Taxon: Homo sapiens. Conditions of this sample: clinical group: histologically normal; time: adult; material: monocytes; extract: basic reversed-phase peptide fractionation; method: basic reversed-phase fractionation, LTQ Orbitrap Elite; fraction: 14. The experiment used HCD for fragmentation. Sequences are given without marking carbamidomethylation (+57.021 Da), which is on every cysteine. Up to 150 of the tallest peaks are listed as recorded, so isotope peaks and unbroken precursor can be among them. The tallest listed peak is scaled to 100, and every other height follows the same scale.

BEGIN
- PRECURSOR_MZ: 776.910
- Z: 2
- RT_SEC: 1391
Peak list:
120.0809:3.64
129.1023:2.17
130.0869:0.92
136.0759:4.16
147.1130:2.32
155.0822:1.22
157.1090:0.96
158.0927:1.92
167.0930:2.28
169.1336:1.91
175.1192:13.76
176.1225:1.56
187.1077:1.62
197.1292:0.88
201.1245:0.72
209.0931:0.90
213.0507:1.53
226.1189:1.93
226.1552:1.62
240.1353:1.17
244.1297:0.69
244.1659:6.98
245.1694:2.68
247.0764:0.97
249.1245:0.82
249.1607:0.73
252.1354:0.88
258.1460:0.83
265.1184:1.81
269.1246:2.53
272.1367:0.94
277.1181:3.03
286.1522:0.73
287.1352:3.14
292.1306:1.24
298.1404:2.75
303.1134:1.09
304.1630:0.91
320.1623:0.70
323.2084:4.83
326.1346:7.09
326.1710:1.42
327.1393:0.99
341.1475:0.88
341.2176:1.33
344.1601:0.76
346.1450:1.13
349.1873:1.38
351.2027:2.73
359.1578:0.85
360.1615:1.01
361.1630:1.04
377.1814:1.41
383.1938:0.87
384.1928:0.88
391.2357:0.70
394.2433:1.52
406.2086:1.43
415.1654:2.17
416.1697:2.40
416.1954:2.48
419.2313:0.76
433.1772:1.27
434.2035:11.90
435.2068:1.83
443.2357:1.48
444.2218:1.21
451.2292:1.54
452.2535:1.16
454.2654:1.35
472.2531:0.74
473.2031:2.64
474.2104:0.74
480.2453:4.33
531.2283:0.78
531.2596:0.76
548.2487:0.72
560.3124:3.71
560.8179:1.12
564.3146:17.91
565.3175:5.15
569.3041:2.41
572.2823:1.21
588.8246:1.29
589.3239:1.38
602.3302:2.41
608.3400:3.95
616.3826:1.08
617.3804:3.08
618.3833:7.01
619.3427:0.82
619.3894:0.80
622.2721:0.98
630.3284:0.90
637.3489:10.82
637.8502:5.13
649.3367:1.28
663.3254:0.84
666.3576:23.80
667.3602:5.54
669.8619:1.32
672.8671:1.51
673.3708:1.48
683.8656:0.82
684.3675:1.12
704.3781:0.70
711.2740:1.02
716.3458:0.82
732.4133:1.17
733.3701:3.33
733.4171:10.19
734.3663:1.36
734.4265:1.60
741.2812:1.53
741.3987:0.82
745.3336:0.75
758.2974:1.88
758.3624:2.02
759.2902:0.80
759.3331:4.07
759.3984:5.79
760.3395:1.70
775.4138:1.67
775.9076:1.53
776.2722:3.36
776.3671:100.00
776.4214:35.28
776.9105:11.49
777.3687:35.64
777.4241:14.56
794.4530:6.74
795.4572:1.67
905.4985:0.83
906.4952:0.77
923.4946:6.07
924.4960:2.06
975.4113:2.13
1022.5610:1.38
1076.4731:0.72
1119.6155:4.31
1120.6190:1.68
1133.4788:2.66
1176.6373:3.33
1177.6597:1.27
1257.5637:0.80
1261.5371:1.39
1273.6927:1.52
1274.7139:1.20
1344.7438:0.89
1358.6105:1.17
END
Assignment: [Gln->pyro-Glu]-QPAPGPVEKPPREPA (confidence 0.99)
Calculated mass: 1551.8045 Da; Explained intensity: 29%; Backbone bonds with an ion: 12 of 14; Source protein: Telomeric repeat-binding factor 2 (TERF2, Q15554); Neutral mass: 1551.805 Da
Peak annotations:
666.3576	y6
434.2035	b5
776.9105	precursor^2+
637.3489	y12^2+
794.4530	y7
923.4946	y8
667.3602	y6 iso1
637.8502	y12^2+ iso1
323.2084	int. KPP
480.2453	int. PGPVE
1119.6155	y10
608.3400	int. PGPVEK
560.3124	y10^2+
1176.6373	y11
298.1404	y3-H2O
351.2027	int. PGPV
416.1954	b5-H2O
569.3041	y5
602.3302	a7
924.4960	y8 iso1
226.1189	int. APG
435.2068	b5 iso1
1120.6190	y10 iso1
795.4572	y7 iso1
187.1077	y2
1273.6927	y12
672.8671	y13^2+
673.3708	y13^2+ iso1
406.2086	a5
326.1710	int. PVE
377.1814	b4
1022.5610	y9
349.1873	a4
589.3239	y11^2+ iso1
454.2654	int. PVEK
588.8246	y11^2+
649.3367	y6-NH3
452.2535	int. EKPP
684.3675	b13^2+ iso1
560.8179	y10^2+ iso1
209.0931	b2
630.3284	b7
252.1354	a3
383.1938	int. GPVE
619.3427	b12^2+
683.8656	b13^2+
531.2596	b6
472.2531	y4